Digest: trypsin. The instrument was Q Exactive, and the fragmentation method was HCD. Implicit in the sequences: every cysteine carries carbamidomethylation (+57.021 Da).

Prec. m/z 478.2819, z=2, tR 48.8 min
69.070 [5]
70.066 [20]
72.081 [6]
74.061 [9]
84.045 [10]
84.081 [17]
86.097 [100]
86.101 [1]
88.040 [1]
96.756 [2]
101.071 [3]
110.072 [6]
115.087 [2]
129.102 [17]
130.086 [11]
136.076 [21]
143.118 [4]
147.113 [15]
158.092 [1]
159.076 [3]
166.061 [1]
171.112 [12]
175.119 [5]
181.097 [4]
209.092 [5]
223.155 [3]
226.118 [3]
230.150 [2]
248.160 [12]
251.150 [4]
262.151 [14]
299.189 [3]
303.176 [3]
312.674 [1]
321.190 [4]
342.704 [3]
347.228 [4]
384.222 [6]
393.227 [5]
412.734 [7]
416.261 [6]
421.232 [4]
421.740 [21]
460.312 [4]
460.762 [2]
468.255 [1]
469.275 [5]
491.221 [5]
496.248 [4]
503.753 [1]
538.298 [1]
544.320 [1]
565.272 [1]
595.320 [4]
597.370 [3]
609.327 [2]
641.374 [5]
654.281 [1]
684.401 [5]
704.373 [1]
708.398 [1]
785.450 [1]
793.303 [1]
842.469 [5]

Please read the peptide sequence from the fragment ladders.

Charge 2+ and m/z 478.2819 put the neutral mass of the precursor at 954.549 Da.

y fragments, read from the C-terminus, starting with one water and one proton (19.018):
y1 147.113: +128.095 = K
y2 248.160: +101.047 = T
y3 347.228: +99.068 = V
y4 460.312: +113.084 = L/I
y5 597.370: +137.058 = H
y6 684.401: +87.031 = S
y7 785.450: +101.049 = T
y8 842.469: +57.019 = G
Delta (MH+ - last y): 113.09 = L/I

b series read N-terminus first; origin at a proton (1.007):
b2 171.112: +170.105 = a gap, perhaps A + V, or G + L/I
b? 496.248: +325.136 = a stretch of undetermined residues
b? 609.327: +113.079 = L/I
b? 708.398: +99.071 = V
From the last b ion to the whole peptide (MH+, less water): 229.15 = a gap, perhaps K + T

Sequence matched: IGTSHLVTK (theoretical mass 954.550 Da). The steps do not tell L from I, so the letters chosen there are not shown by the ladders.

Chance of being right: 99%
Matched peaks:
imm L/I	86.097
y8^2	421.740
y1-H2O	129.102
imm K-NH3	84.081
y1	147.113
y2	248.160
b2	171.112
y1-NH3	130.086
imm T	74.061
y8-H2O^2	412.734
imm V	72.081
y7-H2O^2	384.222
imm H	110.072
parent-H2O^2	469.275
y7^2	393.227
y8	842.469
y6	684.401
int HL	251.150
a2	143.118
b5	496.248
y3	347.228
y4	460.312
int GT	159.076
y5	597.370
y5^2	299.189
y6^2	342.704
int HL-CO	223.155
b6	609.327
y2-H2O	230.150
y7	785.450
b7	708.398
a5	468.255